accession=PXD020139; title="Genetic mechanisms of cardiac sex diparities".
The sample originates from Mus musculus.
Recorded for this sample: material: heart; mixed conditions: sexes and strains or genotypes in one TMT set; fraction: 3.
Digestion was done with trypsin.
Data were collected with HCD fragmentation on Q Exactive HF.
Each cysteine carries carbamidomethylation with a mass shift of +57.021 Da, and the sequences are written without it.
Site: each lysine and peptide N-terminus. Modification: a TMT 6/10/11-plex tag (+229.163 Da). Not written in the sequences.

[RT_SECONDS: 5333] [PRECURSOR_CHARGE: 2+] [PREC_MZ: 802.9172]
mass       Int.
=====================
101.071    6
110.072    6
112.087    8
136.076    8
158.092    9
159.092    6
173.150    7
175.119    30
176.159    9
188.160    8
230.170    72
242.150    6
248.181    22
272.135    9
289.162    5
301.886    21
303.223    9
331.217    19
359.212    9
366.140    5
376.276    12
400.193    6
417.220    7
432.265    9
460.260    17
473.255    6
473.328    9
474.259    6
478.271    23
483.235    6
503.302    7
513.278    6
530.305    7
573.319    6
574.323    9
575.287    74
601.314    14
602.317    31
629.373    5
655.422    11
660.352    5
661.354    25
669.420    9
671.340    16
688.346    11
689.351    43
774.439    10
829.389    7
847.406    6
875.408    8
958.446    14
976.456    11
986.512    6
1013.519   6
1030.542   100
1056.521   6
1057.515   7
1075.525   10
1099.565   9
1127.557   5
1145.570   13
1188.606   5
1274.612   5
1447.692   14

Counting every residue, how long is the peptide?
Number of residues: 12.

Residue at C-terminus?
Arginine [R].

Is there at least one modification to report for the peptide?
Yes. Present: deamidation on N3.

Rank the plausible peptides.
  TEN[Deamidated]GGWTVIQNR: 99%

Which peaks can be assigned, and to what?
imm. Q at 101.071; imm. R-NH3 at 112.087; y1-NH3 at 158.092; imm. W at 159.092; y1 at 175.119; cleaved tag at 230.170; internal-IQ at 242.150; y2-NH3 at 272.135; y2 at 289.162; a1 at 303.223; b1 at 331.217; y3-NH3 at 400.193; y3 at 417.220; a2 at 432.265; b2 at 460.260; y4-NH3 at 513.278; y4 at 530.305; b3 at 575.287; y5 at 629.373; b6 at 875.408; b7-H2O at 958.446; b7 at 976.456; y9-NH3 at 1013.519; y9 at 1030.542; b8-H2O at 1057.515; b8 at 1075.525; y10-H2O at 1127.557; y10 at 1145.570; b9 at 1188.606; y11 at 1274.612

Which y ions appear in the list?
y1, y2, y3, y4, y5, y9, y10 and y11.